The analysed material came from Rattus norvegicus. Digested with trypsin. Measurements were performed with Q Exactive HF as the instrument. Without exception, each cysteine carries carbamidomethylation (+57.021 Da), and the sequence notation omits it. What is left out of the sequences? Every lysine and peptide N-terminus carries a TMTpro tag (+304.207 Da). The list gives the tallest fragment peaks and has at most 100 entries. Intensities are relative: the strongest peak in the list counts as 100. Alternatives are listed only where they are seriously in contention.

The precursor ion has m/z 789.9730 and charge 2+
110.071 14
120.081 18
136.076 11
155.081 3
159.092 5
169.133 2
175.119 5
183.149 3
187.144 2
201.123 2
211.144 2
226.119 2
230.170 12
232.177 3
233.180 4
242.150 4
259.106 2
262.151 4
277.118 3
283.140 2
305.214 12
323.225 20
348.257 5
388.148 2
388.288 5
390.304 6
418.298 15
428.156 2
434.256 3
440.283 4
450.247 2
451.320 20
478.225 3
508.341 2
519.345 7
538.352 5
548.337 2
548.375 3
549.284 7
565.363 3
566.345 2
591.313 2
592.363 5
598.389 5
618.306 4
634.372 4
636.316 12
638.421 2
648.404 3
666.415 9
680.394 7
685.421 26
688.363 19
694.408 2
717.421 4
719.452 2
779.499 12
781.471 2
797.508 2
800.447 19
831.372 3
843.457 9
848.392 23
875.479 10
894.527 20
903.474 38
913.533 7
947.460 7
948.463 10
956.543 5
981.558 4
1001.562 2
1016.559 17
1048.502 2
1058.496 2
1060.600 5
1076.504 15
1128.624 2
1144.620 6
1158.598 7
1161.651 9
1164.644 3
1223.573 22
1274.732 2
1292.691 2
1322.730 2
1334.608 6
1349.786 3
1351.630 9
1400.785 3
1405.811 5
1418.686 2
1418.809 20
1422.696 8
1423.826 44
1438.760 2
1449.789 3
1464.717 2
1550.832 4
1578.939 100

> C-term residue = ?
Lysine, symbol K.

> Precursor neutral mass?
Neutral mass = 2 × (m/z − 1.00728) = 1577.931 Da.

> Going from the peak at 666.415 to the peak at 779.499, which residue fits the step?
The observed gap, 113.084, agrees with the residue mass of leucine or isoleucine (L/I), 113.084.

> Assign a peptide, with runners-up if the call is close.
LTFLN(deam)SFK, confident

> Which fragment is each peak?
120.081  imm(F)
305.214  intact tag
390.304  a1
418.298  b1
451.320  y1
519.345  b2
598.389  y2
638.421  a3
648.404  b3-H2O
666.415  b3
685.421  y3
779.499  b4
800.447  y4
894.527  b5
913.533  y5
981.558  b6
1060.600  y6
1128.624  b7
1144.620  y7-NH3
1161.651  y7
1578.939  parent

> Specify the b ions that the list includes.
b1, b2, b3, b4, b5, b6 and b7.